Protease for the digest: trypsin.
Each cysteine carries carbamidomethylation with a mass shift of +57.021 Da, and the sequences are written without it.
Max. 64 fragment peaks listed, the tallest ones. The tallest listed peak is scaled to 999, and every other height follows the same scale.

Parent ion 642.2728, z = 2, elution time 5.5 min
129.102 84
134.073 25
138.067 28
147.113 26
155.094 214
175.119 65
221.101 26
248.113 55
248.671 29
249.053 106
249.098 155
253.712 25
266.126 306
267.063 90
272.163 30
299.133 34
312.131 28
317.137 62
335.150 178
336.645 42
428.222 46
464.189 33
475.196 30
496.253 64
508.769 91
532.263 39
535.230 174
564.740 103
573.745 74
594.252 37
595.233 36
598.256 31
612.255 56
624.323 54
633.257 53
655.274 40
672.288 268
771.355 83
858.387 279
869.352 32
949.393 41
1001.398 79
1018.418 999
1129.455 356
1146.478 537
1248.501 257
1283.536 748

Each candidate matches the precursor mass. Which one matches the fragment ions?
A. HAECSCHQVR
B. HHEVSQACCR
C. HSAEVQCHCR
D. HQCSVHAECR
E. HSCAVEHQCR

D, namely HQCSVHAECR.

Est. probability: 0.99
Labelled peaks: 175.12 y1 +R | 335.15 y2 +C | 464.19 y3 +E | 535.23 y4 +A | 672.29 y5 +H | 336.65 y5(2+) | 771.36 y6 +V | 858.39 y7 +S | 1018.42 y8 +C | 1146.48 y9 +Q | 573.75 y9(2+) | 266.13 b2 +HQ | 612.26 b5 +CSV | 949.39 b8 +HAE | 475.20 b8(2+) | 317.14 y2-H2O | 1001.40 y8-NH3 | 1129.46 y9-NH3 | 564.74 y9-H2O(2+) | 248.11 b2-H2O | 249.10 b2-NH3 | 595.23 b5-NH3 | 1283.54 p